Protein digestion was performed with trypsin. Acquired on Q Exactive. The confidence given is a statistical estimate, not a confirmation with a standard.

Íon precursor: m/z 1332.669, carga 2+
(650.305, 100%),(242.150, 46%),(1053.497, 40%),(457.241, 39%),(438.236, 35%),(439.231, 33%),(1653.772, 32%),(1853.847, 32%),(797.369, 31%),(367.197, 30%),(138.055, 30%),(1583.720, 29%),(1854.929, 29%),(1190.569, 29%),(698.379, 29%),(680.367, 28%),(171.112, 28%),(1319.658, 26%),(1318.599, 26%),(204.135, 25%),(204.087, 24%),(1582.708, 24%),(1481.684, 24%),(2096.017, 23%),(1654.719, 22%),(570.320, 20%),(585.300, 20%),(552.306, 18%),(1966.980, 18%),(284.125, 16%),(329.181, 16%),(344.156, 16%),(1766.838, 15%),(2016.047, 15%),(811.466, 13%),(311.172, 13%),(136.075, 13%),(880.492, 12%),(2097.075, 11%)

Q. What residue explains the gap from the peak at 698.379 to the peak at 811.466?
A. The step is 113.087; leucine or isoleucine (L/I) has residue mass 113.084 and matches it.

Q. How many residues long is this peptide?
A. It has 28 residues.

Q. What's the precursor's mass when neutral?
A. M = (m/z − 1.00728) × 2 = 2663.323 Da.

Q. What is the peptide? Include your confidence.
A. LGALSGAGALSLATYGAHGAQFPDAYGK, very strong

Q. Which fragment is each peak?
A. 204.135 (y2), 367.197 (y3), 438.236 (y4), 650.305 (y6), 797.369 (y7), 1053.497 (y10), 1190.569 (y11), 1318.599 (y13), 1481.684 (y14), 1582.708 (y15), 1653.772 (y16), 1766.838 (y17), 1853.847 (y18), 1966.980 (y19), 171.112 (b2), 242.150 (b3), 570.320 (b7), 698.379 (b9), 811.466 (b10), 552.306 (b7-H2O), 680.367 (b9-H2O), 880.492 (b11-H2O), 284.125 (internal-PDA), 329.181 (internal-GALS), 136.075 (Y immonium), 1583.720 (y15 iso1)

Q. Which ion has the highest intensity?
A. m/z 650.305 represents y6, namely the last 6 residues (PDAYGK), charge 1+.